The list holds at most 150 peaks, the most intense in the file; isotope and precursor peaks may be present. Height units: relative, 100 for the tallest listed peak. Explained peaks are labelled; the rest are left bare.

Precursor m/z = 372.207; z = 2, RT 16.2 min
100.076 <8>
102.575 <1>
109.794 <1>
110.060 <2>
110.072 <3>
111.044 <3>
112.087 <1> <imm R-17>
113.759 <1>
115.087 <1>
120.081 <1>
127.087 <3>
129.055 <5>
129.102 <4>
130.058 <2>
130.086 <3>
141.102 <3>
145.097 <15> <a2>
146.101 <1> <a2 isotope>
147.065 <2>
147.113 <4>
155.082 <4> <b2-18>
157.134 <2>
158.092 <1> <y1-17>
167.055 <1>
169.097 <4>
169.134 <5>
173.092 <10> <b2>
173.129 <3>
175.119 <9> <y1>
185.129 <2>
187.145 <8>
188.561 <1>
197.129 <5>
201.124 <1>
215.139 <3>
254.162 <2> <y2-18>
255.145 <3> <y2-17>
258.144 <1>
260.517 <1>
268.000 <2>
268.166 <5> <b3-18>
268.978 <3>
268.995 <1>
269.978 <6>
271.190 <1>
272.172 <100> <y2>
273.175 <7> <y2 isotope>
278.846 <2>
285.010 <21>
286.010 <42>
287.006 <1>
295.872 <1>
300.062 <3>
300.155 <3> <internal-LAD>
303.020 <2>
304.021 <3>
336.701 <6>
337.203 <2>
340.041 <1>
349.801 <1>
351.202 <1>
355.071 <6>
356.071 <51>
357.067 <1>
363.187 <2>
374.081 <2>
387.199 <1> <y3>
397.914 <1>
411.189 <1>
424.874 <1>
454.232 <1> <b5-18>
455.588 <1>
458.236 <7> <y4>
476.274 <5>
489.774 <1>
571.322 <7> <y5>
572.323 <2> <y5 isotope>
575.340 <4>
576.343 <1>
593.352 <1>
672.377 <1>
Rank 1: ATLADPR (prob. 99%)
Mods: none; Elemental formula: C31H54N10O11; Calculated monoisotopic mass: 742.3974 Da; Bond coverage: 5 of 6; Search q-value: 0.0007; Neutral mass: 742.399 Da

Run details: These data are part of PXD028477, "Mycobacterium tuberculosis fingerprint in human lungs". Species in the dataset: Homo sapiens and Mycobacterium tuberculosis H37Rv. The protease used was trypsin. Spectra were acquired on Q Exactive HF-X.